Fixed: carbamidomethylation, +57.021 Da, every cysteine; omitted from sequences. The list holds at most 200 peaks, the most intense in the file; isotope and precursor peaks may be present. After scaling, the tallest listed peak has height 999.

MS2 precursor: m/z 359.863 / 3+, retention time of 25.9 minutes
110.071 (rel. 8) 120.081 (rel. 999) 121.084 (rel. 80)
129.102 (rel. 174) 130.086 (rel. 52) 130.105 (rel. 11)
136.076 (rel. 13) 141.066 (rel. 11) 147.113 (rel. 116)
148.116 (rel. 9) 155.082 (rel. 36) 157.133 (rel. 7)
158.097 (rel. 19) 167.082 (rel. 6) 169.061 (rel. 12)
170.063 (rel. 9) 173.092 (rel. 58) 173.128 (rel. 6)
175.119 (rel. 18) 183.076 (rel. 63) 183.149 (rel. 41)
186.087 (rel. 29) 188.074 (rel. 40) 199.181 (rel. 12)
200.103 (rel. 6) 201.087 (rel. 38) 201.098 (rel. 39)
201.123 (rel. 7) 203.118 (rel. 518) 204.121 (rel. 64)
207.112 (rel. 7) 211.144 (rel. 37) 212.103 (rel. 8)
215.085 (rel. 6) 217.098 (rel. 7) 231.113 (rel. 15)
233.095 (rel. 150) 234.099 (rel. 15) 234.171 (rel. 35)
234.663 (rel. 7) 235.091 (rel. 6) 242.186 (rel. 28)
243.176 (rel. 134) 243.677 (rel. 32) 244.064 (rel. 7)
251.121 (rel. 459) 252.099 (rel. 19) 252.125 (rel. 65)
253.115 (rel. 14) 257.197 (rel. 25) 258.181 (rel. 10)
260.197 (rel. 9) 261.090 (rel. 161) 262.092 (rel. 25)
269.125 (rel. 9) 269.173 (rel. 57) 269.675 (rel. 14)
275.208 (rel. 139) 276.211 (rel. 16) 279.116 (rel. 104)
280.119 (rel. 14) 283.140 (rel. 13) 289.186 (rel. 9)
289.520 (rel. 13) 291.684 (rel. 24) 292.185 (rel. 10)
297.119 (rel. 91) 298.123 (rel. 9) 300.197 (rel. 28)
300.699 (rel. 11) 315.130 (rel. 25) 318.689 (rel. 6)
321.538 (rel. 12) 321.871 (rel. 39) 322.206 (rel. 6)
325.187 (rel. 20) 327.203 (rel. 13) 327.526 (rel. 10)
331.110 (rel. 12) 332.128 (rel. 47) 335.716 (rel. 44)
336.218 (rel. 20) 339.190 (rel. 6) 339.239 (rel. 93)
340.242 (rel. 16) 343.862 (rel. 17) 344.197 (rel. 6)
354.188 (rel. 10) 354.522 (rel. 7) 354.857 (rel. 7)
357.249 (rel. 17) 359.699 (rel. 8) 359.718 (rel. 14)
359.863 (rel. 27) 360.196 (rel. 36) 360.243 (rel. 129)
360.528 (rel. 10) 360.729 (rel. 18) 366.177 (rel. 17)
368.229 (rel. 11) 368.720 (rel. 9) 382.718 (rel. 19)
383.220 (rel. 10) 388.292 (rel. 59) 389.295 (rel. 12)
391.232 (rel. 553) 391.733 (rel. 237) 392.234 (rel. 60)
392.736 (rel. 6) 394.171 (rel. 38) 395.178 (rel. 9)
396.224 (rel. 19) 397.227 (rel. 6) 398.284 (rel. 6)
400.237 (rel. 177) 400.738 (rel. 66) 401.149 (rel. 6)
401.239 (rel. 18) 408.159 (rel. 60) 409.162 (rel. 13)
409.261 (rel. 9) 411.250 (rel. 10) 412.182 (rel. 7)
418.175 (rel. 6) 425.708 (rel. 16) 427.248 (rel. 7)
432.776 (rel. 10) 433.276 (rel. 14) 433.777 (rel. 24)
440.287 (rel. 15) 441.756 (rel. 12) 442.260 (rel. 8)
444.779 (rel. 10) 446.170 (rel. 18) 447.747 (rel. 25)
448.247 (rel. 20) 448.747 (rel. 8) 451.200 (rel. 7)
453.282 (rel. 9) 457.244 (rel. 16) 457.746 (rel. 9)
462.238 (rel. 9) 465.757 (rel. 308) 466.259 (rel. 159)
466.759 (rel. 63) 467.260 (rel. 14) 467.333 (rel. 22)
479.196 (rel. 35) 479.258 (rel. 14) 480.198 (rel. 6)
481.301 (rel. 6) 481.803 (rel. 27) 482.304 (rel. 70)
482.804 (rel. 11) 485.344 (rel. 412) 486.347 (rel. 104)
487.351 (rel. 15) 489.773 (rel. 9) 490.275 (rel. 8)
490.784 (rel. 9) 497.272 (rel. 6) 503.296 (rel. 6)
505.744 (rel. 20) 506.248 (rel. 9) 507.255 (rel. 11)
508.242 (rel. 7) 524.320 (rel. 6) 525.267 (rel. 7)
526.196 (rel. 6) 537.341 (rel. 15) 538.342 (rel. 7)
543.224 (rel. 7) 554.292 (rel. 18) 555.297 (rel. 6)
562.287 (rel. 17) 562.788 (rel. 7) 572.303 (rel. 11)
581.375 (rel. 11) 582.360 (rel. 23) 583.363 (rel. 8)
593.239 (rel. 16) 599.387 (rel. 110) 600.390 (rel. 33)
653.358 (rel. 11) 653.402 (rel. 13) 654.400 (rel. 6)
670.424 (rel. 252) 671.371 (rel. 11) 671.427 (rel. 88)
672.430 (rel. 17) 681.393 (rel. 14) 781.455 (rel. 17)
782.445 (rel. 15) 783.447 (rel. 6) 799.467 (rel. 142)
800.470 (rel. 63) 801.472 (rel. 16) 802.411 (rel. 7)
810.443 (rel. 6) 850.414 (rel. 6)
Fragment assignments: y1 +K (147.113), y2 +K (275.208), y3 +L (388.292), y4 +P (485.344), y4(2+) (243.176), y5 +N (599.387), y5(2+) (300.197), y6 +A (670.424), y6(2+) (335.716), y7 +E (799.467), y7(2+) (400.237), y8(2+) +M (465.757), b2 +FM (279.116), b3 +E (408.159), b4 +A (479.196), b5 +N (593.239), y1-H2O (129.102), y1-NH3 (130.086), y2-H2O (257.197), y2-NH3 (258.181), y4-H2O (467.333), y4-NH3(2+) (234.663), y5-NH3 (582.360), y5-NH3(2+) (291.684), y6-NH3 (653.402), y6-NH3(2+) (327.203), y7-H2O (781.455), y7-NH3 (782.445), y7-H2O(2+) (391.232), y8-NH3(2+) (457.244), a2 (251.121), a4 (451.200), precursor-NH3(3+) (354.188), precursor(3+) (359.863), EA-CO internal (173.092), EA-H2O internal (183.076), PL-CO internal (183.149), AN internal (186.087), EA internal (201.087), PL internal (211.144), NP internal (212.103), ME-CO internal (233.095), LK internal (242.186), ME internal (261.090), ANP internal (283.140), EAN-H2O internal (297.119), EAN internal (315.130), NPL internal (325.187), MEA internal (332.128), PLK internal (339.239), ANPL internal (396.224), EANP internal (412.182), MEAN internal (446.170), NPLK internal (453.282), imm(F) (120.081), imm(F) 13C (121.084), y1-H2O 13C (130.105), y1 13C (148.116), ME-CO internal 13C (234.099), y4(2+) 13C (243.677), a2 13C (252.125), ME internal 13C (262.092), y2 13C (276.211), b2 13C (280.119), y5-NH3(2+) 13C (292.185), EAN-H2O internal 13C (298.123), y5(2+) 13C (300.699), y6(2+) 13C (336.218), PLK internal 13C (340.242), precursor-NH3(3+) 13C (354.522), precursor-NH3(3+) 13C2 (354.857), precursor(3+) 13C (360.196), precursor(3+) 13C2 (360.528), y3 13C (389.295), y7-H2O(2+) 13C (391.733), y7-H2O(2+) 13C2 (392.234), y7-H2O(2+) 13C3 (392.736), ANPL internal 13C (397.227), y7(2+) 13C (400.738), y7(2+) 13C2 (401.239), b3 13C (409.162), y8-NH3(2+) 13C (457.746), y8(2+) 13C (466.259), y8(2+) 13C2 (466.759), y8(2+) 13C3 (467.260), b4 13C (480.198), y4 13C (486.347), y4 13C2 (487.351), y5-NH3 13C (583.363), y5 13C (600.390), y6-NH3 13C (654.400), y6 13C (671.427), y6 13C2 (672.430), y7-NH3 13C (783.447), y7 13C (800.470), y7 13C2 (801.472)
Interpretation: FMEANPLKK
Estimated probability: 99%
Mods: none
Theoretical neutral mass: 1076.5689 Da
Intensity explained: 77%
Backbone bonds with an ion: 8 of 8
Observed mass: 1076.567 Da
Stretches of unproven order: none

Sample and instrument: The spectra were recorded with HCD fragmentation. These are synthetic peptides, not a digest.